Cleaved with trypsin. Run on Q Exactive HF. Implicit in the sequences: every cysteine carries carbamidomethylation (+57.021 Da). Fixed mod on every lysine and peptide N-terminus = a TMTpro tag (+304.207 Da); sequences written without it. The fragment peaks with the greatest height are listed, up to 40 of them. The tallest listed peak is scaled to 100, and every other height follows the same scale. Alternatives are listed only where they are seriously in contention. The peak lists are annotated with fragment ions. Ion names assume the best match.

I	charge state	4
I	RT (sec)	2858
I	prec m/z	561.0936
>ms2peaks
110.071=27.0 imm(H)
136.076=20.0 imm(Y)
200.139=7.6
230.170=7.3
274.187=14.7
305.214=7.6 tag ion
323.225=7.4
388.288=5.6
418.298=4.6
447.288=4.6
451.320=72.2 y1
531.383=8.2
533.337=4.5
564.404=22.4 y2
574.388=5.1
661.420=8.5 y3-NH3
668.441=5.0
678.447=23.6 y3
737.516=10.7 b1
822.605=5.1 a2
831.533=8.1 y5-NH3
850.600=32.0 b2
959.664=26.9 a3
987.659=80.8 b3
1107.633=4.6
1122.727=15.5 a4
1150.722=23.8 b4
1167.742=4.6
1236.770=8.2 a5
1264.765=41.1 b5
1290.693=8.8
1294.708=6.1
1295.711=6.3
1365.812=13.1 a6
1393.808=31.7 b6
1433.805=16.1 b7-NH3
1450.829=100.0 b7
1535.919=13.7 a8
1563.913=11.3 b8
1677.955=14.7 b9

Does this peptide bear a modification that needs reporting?
Negative.

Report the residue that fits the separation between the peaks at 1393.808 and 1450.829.
Measured gap 57.021 versus residue mass 57.021: a match to glycine (G).

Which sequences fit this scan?
KLHYNEGLNIK - 0.99